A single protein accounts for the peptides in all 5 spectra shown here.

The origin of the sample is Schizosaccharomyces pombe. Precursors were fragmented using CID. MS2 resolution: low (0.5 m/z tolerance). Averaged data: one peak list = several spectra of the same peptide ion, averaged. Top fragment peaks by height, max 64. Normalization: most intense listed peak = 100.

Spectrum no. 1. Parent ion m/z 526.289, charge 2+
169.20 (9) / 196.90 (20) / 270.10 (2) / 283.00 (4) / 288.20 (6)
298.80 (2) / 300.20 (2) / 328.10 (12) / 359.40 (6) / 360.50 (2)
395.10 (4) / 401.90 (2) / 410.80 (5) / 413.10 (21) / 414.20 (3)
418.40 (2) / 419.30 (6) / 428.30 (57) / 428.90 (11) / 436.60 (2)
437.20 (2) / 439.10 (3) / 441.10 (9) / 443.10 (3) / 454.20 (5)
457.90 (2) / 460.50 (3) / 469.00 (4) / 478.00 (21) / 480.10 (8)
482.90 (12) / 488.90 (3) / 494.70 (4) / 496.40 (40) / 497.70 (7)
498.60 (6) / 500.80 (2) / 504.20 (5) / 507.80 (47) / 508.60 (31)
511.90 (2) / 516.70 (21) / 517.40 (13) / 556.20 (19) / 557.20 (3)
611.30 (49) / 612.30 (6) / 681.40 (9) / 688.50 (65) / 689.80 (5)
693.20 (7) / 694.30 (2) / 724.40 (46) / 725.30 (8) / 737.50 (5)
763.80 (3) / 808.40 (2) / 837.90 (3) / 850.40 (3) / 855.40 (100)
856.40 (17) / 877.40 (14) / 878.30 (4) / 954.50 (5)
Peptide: PVMIDHAIR, confident
Explained peaks:
- 855.40: y7+
- 428.30: y7++
- 611.30: y5+
- 724.40: y6+
- 496.40: y4+
- 478.00: y8++
- 196.90: b2+
- 556.20: b5+
- 856.40: y7+ isotope
- 877.40: b8+
- 517.40: p-H2O++
- 328.10: b3+
- 441.10: b4+
- 169.20: a2+
- 725.30: y6+ isotope
- 693.20: b6+
- 288.20: y2+
- 612.30: y5+ isotope
- 954.50: y8+
- 878.30: b8+ isotope
- 557.20: b5+ isotope
- 694.30: b6+ isotope
- 300.20: a3+
- 270.10: y2-H2O+

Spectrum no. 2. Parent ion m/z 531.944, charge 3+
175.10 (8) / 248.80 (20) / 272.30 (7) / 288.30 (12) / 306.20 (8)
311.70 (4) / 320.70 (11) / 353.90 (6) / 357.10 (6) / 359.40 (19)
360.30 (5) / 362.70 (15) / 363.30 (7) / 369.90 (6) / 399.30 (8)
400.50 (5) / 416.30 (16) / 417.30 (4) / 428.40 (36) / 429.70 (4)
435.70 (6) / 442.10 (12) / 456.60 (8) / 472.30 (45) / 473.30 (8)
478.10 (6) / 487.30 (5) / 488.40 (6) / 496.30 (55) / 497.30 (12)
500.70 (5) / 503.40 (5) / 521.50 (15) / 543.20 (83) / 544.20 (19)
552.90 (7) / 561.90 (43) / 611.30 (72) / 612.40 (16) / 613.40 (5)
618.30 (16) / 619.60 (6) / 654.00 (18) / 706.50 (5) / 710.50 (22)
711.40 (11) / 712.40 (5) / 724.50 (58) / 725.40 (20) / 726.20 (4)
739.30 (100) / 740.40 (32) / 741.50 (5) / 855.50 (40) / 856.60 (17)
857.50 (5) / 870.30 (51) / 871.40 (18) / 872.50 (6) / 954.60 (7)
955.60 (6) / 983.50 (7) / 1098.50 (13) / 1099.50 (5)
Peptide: RAEDAPVMIDHAIR, confident
Explained peaks:
- 739.30: b7+
- 543.20: b5+
- 611.30: y5+
- 724.50: y6+
- 496.30: y4+
- 870.30: b8+
- 472.30: b4+
- 561.90: y10++
- 855.50: y7+
- 428.40: y7++
- 740.40: b7+ isotope
- 710.50: b13++ or y13-H2O++
- 725.40: y6+ isotope
- 248.80: y4++
- 359.40: y3+
- 544.20: b5+ isotope
- 654.00: b12++
- 871.40: b8+ isotope
- 856.60: y7+ isotope
- 612.40: y5+ isotope
- 618.30: b11++
- 362.70: y6++
- 1098.50: b10+
- 497.30: y4+ isotope
- 288.30: y2+
- 320.70: b6++
- 175.10: y1+
- 473.30: b4+ isotope
- 306.20: y5++
- 272.30: b5++
- 983.50: b9+
- 954.60: y8+
- 435.70: b8++
- 619.60: y11++
- 357.10: b3+
- 1099.50: b10+ isotope
- 360.30: y3+ isotope

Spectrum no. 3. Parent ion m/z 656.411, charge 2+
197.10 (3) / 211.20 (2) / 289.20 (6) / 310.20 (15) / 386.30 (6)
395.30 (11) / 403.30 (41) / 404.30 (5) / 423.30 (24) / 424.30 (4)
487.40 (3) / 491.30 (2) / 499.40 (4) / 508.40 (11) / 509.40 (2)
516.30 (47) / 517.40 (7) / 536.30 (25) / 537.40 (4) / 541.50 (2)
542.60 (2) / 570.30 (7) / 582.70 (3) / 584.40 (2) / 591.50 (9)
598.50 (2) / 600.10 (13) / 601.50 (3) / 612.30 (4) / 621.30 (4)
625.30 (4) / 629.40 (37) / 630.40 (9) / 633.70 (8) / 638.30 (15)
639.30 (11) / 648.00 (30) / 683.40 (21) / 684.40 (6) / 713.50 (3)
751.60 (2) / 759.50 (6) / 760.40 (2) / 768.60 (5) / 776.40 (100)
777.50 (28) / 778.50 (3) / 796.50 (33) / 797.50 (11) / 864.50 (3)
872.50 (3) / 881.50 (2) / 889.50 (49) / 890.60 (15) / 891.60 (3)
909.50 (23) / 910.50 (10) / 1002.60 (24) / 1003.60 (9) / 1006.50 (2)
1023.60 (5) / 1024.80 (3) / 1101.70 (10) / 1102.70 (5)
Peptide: LPVLIFLLNNR, confident
Explained peaks:
- 776.40: y6+
- 889.50: y7+
- 516.30: y4+
- 403.30: y3+
- 629.40: y5+
- 796.50: b7+
- 777.50: y6+ isotope
- 536.30: b5+
- 1002.60: y8+
- 423.30: b4+
- 909.50: b8+
- 683.40: b6+
- 890.60: y7+ isotope
- 310.20: b3+
- 600.10: y10++
- 797.50: b7+ isotope
- 395.30: a4+
- 508.40: a5+
- 1101.70: y9+
- 910.50: b8+ isotope
- 1003.60: y8+ isotope
- 630.40: y5+ isotope
- 517.40: y4+ isotope
- 759.50: y6-NH3+
- 289.20: y2+
- 684.40: b6+ isotope
- 1023.60: b9+
- 1102.70: y9+ isotope
- 404.30: y3+ isotope
- 768.60: a7+
- 537.40: b5+ isotope
- 612.30: y5-NH3+
- 424.30: b4+ isotope
- 872.50: y7-NH3+
- 760.40: y6-NH3+ isotope
- 211.20: b2+

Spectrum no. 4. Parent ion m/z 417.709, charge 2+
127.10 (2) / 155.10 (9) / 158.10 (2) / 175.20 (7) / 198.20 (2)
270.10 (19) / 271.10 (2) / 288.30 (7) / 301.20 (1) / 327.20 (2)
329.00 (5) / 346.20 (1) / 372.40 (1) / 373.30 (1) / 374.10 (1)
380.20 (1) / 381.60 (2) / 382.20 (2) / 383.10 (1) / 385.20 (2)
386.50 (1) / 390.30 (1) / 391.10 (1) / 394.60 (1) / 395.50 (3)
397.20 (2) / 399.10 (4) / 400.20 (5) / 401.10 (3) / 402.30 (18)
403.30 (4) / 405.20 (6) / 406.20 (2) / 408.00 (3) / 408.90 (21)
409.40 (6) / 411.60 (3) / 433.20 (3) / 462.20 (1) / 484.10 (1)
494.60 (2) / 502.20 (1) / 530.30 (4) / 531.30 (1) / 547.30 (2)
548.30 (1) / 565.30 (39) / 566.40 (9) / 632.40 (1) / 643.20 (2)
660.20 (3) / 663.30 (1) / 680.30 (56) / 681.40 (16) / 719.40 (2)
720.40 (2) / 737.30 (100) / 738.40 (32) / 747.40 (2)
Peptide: PGDYNLR, confident
Explained peaks:
- 737.30: y6+
- 680.30: y5+
- 565.30: y4+
- 738.40: y6+ isotope
- 408.90: p-H2O++
- 270.10: b3+
- 402.30: y3+
- 681.40: y5+ isotope
- 155.10: b2+
- 566.40: y4+ isotope
- 175.20: y1+
- 288.30: y2+
- 405.20: a4+
- 530.30: b5-NH3+
- 403.30: y3+ isotope
- 433.20: b4+
- 660.20: b6+
- 719.40: y6-H2O+
- 531.30: b5-NH3+ isotope

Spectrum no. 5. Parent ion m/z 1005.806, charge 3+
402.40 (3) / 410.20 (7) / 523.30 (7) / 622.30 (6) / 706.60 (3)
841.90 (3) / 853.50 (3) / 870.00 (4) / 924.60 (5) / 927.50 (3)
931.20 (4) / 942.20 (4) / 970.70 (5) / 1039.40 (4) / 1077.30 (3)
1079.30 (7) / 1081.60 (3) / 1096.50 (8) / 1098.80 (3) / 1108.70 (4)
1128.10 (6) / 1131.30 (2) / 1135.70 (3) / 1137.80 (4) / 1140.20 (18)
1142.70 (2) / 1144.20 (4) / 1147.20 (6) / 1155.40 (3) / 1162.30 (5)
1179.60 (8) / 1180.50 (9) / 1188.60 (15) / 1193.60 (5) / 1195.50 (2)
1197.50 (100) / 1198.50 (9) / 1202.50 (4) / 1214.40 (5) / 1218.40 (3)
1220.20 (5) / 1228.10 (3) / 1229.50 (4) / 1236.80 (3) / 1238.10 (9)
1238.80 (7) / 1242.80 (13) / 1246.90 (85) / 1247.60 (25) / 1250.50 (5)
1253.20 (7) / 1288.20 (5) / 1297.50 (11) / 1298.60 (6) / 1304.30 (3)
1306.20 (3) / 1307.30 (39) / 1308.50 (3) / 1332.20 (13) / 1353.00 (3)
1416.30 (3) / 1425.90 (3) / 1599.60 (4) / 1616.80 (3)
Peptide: Q[-17.0265]IQGLVDSNTTLYAETGDSWFNGLQM[+15.9949]K, confident
Explained peaks:
- 1197.50: y21++
- 1246.90: y22++
- 1140.20: y20++
- 1188.60: y21-H2O++
- 1332.20: y24++
- 1297.50: b24++
- 1238.10: y22-H2O++
- 1096.50: y19++
- 410.20: b4+
- 523.30: b5+
- 622.30: b6+
- 1599.60: y14+
- 853.50: y7+
- 1616.80: b15+

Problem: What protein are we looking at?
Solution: Probable pyruvate decarboxylase Pdc101 (pdc101, Q92345).

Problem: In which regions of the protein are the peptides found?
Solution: PGDYNLR (31-37), RAEDAPVMIDHAIR (146-159), PVMIDHAIR (151-159), QIQGLVDSNTTLYAETGDSWFNGLQMK (379-405), LPVLIFLLNNR (464-474).

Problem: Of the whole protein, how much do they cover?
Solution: Sequence coverage is 10% (59 of 569 residues).